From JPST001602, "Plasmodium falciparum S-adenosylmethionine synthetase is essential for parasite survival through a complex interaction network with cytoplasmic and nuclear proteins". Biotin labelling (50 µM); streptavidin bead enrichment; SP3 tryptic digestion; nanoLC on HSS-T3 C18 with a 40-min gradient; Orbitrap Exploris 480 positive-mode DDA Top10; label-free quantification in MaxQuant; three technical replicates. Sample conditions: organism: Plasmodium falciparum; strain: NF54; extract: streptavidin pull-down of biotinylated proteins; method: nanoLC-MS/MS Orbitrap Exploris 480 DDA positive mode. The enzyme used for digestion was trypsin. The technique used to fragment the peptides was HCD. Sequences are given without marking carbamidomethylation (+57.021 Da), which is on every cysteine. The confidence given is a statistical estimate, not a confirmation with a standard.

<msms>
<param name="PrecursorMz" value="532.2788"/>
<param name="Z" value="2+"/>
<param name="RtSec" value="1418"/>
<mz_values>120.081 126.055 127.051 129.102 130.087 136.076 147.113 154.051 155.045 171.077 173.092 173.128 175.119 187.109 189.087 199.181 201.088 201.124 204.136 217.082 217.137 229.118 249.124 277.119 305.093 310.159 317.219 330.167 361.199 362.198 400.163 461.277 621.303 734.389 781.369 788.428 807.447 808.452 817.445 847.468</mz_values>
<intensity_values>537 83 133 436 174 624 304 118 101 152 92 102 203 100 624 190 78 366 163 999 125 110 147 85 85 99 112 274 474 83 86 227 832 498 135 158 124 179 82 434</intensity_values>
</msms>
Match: SELICGSLGK
Match confidence: near certain
Elemental formula: C44H78N12O16S | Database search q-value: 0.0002 | Measured neutral mass: 1062.543 Da
Annotation: 129.102 = y1-H2O, 130.087 = y1-NH3, 147.113 = y1, 173.128 = internal SL-CO, 187.109 = y2-NH3, 189.087 = a2, 201.124 = internal SL, 204.136 = y2, 217.082 = b2, 305.093 = internal CGS, 317.219 = y3, 330.167 = b3, 461.277 = y5, 621.303 = y6, 734.389 = y7, 847.468 = y8